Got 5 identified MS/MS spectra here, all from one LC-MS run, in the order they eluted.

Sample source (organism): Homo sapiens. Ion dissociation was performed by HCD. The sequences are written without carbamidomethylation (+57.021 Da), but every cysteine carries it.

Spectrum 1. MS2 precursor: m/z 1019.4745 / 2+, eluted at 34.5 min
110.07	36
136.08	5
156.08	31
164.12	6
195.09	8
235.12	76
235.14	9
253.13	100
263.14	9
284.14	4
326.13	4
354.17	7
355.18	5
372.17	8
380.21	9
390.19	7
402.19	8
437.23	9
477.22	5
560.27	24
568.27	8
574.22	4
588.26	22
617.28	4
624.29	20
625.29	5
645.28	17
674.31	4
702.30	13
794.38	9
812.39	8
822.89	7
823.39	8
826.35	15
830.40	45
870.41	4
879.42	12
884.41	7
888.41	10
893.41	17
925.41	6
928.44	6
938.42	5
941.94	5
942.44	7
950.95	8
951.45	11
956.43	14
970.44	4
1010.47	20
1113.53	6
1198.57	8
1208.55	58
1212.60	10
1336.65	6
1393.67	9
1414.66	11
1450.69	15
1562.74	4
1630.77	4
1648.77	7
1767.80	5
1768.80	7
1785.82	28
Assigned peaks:
- 253.13: y2
- 235.12: y2-H2O
- 1208.55: y10
- 830.40: b8
- 110.07: imm H
- 156.08: y1
- 1785.82: b16
- 560.27: a5
- 588.26: b5
- 624.29: y5
- 1010.47: prec-H2O^2
- 645.28: b6
- 893.41: b16^2
- 826.35: y7
- 1450.69: y13
- 702.30: b7
- 1414.66: b13
- 888.41: y16^2
- 1212.60: b11
- 794.38: y14^2
- 380.21: int. HGGK
- 263.14: b2
- 235.14: a2
- 1393.67: y12
- 195.09: int. GH
- 812.39: b8-H2O
- 823.39: y15^2 isotope
- 1648.77: b15
- 1768.80: b16-NH3
- 884.41: b16-H2O^2
- 390.19: y3
- 822.89: y15^2
- 942.44: b17^2 isotope
- 1336.65: y11
- 1113.53: b10
- 925.41: y8
- 1767.80: b16-H2O
- 477.22: y4
- 136.08: imm Y
- 941.94: b17^2
- 326.13: int. MGH
- 284.14: int. PW
- 674.31: a7
- 617.28: a6
Top candidate: VYMGHGGKPWVSDFSHPH
Chance of being right: 99%
Other contenders: none close

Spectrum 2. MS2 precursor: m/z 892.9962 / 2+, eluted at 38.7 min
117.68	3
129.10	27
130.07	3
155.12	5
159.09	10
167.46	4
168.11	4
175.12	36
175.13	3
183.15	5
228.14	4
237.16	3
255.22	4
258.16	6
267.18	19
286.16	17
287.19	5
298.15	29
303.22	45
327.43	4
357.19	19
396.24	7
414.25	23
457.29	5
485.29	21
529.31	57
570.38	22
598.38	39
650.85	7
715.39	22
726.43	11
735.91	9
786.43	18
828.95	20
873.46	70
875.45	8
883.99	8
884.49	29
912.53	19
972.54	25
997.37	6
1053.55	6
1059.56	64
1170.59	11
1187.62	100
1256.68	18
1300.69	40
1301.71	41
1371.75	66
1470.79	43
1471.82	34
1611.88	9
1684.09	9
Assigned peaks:
- 1187.62: y10
- 873.46: y7
- 1371.75: y12
- 1059.56: y9
- 529.31: y4
- 303.22: y2
- 1470.79: y13
- 1300.69: y11
- 598.38: b5
- 175.12: y1
- 884.49: prec-NH3^2
- 298.15: b2-NH3
- 972.54: y8
- 414.25: b3
- 715.39: y5
- 570.38: a5
- 485.29: b4
- 828.95: y14^2
- 357.19: int. WVA
- 912.53: b8
- 1256.68: b11
- 786.43: y6
- 286.16: int. WV
- 1170.59: y10-NH3
- 726.43: b6
- 159.09: imm W
- 735.91: y13^2
- 883.99: prec-H2O^2
- 396.24: b3-H2O
- 650.85: y11^2
- 258.16: int. WV-CO
- 457.29: a4
- 287.19: a2
Top candidate: KWVAIQSVSAWPEKR
Chance of being right: 99%
Other contenders: none close

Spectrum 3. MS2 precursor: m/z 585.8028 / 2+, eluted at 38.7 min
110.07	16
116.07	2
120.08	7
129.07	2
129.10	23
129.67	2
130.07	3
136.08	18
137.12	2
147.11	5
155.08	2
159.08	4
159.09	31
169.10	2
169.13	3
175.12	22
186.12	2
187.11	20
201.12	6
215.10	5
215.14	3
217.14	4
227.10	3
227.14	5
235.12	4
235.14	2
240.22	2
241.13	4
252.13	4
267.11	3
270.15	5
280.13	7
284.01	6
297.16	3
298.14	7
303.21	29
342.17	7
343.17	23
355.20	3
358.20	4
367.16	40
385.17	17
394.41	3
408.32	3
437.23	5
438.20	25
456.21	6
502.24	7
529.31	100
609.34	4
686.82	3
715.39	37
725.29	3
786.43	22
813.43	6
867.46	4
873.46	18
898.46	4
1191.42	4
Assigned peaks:
- 529.31: y4
- 367.16: b4-H2O
- 715.39: y5
- 159.09: imm W
- 303.21: y2
- 438.20: b5-H2O
- 175.12: y1
- 786.43: y6
- 187.11: int. SV
- 873.46: y7
- 385.17: b4
- 280.13: b3-H2O
- 298.14: b3
- 456.21: b5
- 437.23: y7^2
- 270.15: a3
- 358.20: y5^2
- 227.10: int. PE
- 355.20: int. PEK
- 169.10: int. SV-H2O
Top candidate: [-17.0265]-QSVSAWPEKR
Chance of being right: 90%
Other contenders: none close

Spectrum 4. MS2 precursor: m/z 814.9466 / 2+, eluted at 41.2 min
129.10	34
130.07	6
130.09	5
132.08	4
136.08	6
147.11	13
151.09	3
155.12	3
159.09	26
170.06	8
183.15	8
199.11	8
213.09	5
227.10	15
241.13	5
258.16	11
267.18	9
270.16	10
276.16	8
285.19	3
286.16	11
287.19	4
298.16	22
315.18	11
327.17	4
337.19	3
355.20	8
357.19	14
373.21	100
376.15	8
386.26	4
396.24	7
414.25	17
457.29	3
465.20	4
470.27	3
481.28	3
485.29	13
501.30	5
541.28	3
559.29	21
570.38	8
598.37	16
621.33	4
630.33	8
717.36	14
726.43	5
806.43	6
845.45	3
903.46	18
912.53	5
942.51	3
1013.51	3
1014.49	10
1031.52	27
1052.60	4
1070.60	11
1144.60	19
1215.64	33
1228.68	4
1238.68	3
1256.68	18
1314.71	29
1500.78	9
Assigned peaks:
- 373.21: y3
- 129.10: y1-H2O
- 1215.64: y11
- 1314.71: y12
- 1031.52: y9
- 159.09: imm W
- 298.16: b2-NH3
- 559.29: y4
- 1144.60: y10
- 1256.68: b11
- 903.46: y8
- 414.25: b3
- 598.37: b5
- 227.10: int. PE
- 717.36: y6
- 357.19: int. WVA
- 147.11: y1
- 485.29: b4
- 1070.60: b10
- 315.18: b2
- 286.16: int. WV
- 258.16: int. WV-CO
- 1014.49: y9-NH3
- 1500.78: y13
- 276.16: y2
- 199.11: int. PE-CO
- 570.38: a5
- 355.20: y3-H2O
- 630.33: y5
- 396.24: b3-H2O
- 806.43: prec-NH3^2
- 912.53: b8
- 130.09: y1-NH3
- 726.43: b6
- 1052.60: b10-H2O
- 386.26: a3
- 287.19: a2
- 1228.68: a11
- 457.29: a4
- 1013.51: y9-H2O
- 1238.68: b11-H2O
- 541.28: y4-H2O
Top candidate: KWVAIQSVSAWPEK
Chance of being right: 99%
Other contenders: none close

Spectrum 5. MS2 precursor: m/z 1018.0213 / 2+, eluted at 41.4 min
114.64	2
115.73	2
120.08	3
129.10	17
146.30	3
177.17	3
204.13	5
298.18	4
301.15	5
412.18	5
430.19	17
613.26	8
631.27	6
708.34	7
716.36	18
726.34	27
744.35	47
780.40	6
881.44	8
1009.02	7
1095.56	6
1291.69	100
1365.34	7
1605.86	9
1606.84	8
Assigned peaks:
- 1291.69: y12
- 744.35: b7
- 726.34: b7-H2O
- 716.36: a7
- 430.19: int. QEAT
- 129.10: y1-H2O
- 1605.86: y16
- 881.44: y8
- 613.26: b6-H2O
- 1009.02: prec-H2O^2
- 1095.56: y10
- 780.40: y7
- 631.27: b6
- 204.13: y2
- 298.18: int. SIP
- 120.08: imm F
Top candidate: [+43.0058]-TREGGSIPVTLTFQEATGK
Chance of being right: 90%
Other contenders: none close